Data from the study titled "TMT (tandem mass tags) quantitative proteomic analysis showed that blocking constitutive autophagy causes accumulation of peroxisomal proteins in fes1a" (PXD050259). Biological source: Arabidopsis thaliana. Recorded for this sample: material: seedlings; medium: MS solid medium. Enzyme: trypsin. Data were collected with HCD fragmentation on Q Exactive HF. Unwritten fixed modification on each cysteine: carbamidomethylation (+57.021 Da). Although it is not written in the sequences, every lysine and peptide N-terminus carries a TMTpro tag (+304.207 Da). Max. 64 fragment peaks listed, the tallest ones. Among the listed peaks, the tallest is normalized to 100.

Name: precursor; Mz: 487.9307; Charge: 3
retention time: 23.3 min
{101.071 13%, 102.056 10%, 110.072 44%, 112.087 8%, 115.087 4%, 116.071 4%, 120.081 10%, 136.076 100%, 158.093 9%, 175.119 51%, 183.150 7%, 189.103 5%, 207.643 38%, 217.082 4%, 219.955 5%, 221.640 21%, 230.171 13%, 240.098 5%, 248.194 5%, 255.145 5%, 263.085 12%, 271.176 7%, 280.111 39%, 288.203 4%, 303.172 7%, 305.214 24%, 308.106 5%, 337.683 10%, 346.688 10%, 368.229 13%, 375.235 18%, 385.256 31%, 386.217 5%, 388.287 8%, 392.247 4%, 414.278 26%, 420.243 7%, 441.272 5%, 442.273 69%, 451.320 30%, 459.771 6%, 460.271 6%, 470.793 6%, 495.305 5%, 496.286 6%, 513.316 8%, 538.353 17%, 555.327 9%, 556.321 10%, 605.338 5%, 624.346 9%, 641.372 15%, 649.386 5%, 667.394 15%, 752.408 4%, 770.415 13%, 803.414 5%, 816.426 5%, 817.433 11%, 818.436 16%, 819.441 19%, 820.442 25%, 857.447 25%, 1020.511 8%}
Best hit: HYSEQQPLR
Estimated probability: 0.99
Molecular formula: C58[13C]7H101N17[15N]2O19 | Monoisotopic mass: 1460.7697 Da | Matched intensity: 59%
Fragment assignments: 175.119 = y(1)+, 288.203 = y(2)+, 385.256 = y(3)+, 513.316 = y(4)+, 641.372 = y(5)+, 770.415 = y(6)+, 857.447 = y(7)+, 1020.511 = y(8)+, 442.273 = b(1)+, 221.640 = b(1)++, 605.338 = b(2)+, 303.172 = b(2)++, 346.688 = b(3)++, 158.093 = y(1)-NH3+, 271.176 = y(2)-NH3+, 368.229 = y(3)-NH3+, 495.305 = y(4)-H2O+, 496.286 = y(4)-NH3+, 624.346 = y(5)-NH3+, 752.408 = y(6)-H2O+, 337.683 = b(3)-H2O++, 414.278 = a(1)+, 217.082 = internal SE, 101.071 = imm(Q), 102.056 = imm(E), 110.072 = imm(H), 112.087 = imm(R-NH3), 136.076 = imm(Y), 305.214 = cleaved tag